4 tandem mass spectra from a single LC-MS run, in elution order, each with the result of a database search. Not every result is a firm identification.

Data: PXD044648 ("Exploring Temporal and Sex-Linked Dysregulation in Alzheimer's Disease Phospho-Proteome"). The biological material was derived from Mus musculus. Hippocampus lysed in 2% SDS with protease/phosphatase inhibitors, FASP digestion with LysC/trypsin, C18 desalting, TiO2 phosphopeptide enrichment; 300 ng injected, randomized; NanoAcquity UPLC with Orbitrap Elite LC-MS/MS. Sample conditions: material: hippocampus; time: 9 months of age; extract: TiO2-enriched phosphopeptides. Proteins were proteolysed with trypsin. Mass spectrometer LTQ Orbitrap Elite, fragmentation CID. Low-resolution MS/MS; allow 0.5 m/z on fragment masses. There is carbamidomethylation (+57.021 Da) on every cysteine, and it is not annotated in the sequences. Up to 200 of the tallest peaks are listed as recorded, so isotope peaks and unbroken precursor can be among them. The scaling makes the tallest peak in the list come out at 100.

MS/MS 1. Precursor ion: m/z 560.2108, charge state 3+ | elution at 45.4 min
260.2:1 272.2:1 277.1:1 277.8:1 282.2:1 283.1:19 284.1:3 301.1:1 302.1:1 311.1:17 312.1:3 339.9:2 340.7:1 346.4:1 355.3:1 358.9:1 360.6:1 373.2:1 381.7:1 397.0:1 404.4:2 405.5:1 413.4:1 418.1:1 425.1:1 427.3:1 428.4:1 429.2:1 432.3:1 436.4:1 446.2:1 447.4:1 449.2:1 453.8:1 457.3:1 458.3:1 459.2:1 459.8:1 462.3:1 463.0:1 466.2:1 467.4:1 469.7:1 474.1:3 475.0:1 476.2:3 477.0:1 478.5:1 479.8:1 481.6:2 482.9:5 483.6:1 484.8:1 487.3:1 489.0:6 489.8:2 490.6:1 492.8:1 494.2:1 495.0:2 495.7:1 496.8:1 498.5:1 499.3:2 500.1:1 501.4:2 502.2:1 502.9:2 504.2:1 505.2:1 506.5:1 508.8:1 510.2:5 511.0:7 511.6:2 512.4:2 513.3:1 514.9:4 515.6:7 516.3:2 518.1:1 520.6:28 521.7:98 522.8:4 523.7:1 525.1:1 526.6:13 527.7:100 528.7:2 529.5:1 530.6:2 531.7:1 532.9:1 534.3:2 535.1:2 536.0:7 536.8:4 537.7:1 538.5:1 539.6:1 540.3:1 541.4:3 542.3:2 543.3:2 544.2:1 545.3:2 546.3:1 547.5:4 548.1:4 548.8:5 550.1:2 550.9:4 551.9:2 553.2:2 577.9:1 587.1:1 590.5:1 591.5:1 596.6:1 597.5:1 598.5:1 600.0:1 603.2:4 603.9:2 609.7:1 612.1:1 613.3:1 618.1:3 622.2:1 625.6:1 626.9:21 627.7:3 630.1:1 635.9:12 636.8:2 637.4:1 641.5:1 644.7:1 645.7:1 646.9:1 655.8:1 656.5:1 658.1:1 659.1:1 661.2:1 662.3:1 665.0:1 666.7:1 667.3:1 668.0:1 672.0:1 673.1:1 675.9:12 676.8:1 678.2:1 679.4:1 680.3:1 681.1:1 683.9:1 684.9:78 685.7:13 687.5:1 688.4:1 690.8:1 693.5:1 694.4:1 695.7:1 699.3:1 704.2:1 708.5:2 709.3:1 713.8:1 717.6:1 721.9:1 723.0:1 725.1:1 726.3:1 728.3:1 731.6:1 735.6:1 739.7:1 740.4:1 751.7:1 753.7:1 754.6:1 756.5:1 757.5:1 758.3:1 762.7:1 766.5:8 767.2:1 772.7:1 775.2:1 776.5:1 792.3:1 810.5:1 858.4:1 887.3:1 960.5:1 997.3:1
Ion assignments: y9^2 = 476.2, y12^2 = 684.9, y13^2 = 766.5, b2 = 311.1, b3 = 474.1, y12-H3PO4^2 = 635.9, y12-H2O^2 = 675.9, b9-H3PO4^2 = 514.9, a2 = 283.1, precursor-H3PO4^3 = 527.7, b3 M+1 = 475.0
Interpretation: FYYSS[Phospho]GSSS[Phospho]PTHAK
Reliability: very weak
Next best: FYYS[Phospho]SGSSS[Phospho]PTHAK (very weak); FYYSSGS[Phospho]SS[Phospho]PTHAK (very weak); FYYSS[Phospho]GSS[Phospho]SPTHAK (very weak)
The doubt is over which residue is modified.

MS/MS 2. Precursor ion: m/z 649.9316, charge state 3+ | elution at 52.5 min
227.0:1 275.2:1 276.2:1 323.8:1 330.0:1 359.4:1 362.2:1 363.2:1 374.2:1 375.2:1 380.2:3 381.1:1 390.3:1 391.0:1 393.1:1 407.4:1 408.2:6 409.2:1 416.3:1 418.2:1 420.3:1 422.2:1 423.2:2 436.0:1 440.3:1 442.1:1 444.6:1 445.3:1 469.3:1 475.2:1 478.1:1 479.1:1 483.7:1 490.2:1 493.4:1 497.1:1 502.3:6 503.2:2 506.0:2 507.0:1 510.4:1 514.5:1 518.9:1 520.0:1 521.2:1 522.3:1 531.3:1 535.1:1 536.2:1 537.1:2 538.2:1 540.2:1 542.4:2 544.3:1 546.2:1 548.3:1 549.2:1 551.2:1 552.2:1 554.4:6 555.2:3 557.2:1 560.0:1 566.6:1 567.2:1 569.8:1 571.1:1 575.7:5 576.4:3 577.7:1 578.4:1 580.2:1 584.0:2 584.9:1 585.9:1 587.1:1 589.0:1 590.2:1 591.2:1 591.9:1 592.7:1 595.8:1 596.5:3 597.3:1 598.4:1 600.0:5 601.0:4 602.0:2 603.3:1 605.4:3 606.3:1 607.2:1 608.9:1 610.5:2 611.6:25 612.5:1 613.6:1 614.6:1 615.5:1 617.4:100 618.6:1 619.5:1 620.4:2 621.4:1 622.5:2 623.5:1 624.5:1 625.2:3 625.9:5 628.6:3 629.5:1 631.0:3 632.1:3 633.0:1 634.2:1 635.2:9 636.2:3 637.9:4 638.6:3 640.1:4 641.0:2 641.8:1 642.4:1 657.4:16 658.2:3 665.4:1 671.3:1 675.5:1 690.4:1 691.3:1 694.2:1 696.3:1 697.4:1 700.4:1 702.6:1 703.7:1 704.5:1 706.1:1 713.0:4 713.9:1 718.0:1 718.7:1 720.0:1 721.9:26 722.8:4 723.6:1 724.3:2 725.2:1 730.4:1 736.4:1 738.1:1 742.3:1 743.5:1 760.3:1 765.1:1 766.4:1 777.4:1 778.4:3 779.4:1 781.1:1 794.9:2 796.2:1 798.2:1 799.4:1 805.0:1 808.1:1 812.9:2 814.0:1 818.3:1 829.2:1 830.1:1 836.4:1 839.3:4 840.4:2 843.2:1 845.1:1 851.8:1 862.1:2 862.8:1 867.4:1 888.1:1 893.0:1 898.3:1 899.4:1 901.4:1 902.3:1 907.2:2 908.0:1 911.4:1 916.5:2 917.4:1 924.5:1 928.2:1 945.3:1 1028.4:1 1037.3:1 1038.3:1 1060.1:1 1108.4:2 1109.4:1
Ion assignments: y8^2 = 502.3, y9^2 = 575.7, y10^2 = 657.4, y11^2 = 721.9, y12^2 = 778.4, y13^2 = 862.1, b5 = 635.2, b4-H3PO4 = 408.2, precursor-H3PO4^3 = 617.4, b4-H3PO4 M+1 = 409.2, b5 M+1 = 636.2
Interpretation: [Gln->pyro-Glu]-QNS[Phospho]LEYM[Oxidation]DQNDDRLK
Reliability: very strong
Precursor mass error: +0.6 ppm
Order taken from the database: Q1-N2, D8-K15

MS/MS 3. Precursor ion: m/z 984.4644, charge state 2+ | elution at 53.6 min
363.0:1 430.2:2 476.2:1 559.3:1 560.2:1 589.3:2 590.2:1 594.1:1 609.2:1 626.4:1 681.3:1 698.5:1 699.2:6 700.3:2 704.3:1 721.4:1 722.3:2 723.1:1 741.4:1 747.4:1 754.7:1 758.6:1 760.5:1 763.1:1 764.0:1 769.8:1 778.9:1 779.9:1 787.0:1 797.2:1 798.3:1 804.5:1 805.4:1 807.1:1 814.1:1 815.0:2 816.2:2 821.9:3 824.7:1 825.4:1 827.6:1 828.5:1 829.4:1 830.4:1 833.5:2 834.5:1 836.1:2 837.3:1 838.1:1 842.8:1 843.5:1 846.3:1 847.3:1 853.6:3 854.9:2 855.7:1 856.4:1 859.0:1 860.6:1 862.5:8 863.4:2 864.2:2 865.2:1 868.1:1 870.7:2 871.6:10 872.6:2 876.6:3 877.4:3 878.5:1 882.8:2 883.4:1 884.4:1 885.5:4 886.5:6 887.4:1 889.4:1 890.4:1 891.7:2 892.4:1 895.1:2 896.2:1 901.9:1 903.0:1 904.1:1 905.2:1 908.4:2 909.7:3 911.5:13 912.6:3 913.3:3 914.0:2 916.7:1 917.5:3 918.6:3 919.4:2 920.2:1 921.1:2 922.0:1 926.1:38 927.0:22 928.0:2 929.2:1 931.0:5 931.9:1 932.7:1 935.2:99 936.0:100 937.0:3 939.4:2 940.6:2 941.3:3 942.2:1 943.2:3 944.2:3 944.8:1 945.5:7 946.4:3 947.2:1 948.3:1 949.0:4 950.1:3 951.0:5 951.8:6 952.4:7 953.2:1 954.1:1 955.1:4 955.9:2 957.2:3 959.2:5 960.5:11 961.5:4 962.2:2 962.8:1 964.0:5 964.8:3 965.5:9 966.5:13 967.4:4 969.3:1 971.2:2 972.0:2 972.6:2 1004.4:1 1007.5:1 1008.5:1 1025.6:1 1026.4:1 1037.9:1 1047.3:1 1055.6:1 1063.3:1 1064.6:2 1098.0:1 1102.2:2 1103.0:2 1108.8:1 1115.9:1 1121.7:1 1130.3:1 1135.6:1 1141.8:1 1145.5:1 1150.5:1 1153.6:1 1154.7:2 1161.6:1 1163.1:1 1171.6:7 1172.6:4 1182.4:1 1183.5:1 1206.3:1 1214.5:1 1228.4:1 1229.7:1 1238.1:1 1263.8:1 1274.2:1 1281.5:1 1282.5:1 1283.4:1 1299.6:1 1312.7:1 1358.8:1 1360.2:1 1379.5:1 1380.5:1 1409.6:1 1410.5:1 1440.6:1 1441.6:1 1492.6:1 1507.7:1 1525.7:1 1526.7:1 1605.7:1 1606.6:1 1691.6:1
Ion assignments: y5 = 589.3, y7 = 833.5, y10 = 1171.6, b16^2 = 911.5, b7-H3PO4 = 699.2, b8-NH3 = 877.4, b9-H3PO4 = 909.7, b16-H3PO4^2 = 862.5, precursor-H3PO4^2 = 935.2, y5 M+1 = 590.2, b7-H3PO4 M+1 = 700.3, y7 M+1 = 834.5, b8-NH3 M+1 = 878.5, y10 M+1 = 1172.6
Interpretation: GKEDEGT[Phospho]PIKEDIITDK
Reliability: very strong
Precursor mass error: +0.3 ppm
Order taken from the database: G1-T7, P8-K10, E11-D12, I13-D16

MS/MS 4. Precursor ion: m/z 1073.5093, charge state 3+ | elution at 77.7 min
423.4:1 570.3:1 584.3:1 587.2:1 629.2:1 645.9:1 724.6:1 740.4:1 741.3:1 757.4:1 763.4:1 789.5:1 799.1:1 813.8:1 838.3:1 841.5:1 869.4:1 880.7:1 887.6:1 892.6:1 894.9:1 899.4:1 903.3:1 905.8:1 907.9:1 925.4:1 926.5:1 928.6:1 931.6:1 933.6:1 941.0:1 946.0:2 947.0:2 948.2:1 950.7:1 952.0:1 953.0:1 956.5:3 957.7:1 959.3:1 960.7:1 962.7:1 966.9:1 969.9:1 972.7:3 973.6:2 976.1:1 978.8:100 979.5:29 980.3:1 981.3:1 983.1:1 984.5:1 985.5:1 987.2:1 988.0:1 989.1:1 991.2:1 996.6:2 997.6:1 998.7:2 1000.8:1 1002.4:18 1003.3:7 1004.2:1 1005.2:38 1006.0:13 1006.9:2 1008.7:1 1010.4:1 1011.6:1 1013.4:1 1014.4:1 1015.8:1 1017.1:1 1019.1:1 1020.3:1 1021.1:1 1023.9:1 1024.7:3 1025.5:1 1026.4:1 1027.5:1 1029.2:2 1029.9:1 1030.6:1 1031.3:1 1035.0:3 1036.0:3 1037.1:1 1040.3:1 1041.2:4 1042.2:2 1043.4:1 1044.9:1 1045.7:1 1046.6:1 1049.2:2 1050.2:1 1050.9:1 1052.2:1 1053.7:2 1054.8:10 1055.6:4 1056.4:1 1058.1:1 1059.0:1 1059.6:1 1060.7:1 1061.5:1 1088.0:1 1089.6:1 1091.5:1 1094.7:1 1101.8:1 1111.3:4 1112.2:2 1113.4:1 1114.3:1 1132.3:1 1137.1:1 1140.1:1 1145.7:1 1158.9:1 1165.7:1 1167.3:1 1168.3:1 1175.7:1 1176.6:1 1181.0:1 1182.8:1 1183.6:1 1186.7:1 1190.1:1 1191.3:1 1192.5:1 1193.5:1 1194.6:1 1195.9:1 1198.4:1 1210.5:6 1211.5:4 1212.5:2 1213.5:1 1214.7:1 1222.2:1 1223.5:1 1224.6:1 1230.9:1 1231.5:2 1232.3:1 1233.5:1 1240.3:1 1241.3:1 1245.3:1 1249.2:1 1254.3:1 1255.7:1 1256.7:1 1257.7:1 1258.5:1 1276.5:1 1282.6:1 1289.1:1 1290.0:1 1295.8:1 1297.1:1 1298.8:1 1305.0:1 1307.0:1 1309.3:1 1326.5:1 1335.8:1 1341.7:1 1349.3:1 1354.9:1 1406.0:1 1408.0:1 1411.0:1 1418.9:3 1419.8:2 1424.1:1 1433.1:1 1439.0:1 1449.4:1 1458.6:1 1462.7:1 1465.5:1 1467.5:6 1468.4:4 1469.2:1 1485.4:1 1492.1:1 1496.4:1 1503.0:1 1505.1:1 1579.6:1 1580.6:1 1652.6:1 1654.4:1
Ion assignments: y18^2 = 1005.2, y19^2 = 1054.8, y25^2 = 1418.9, y26^2 = 1467.5, y26^3 = 978.8, b11 = 1210.5, y27^3 or y28-H3PO4^3 = 1002.4, b11 M+1 = 1211.5
Interpretation: DVAPPMEEEIVPGNDTTS[Phospho]PKETETTLPIK
Reliability: moderate
Next best: DVAPPMEEEIVPGNDTT[Phospho]SPKETETTLPIK (very weak); DVAPPMEEEIVPGNDT[Phospho]TSPKETETTLPIK (very weak)
The doubt is over which residue is modified.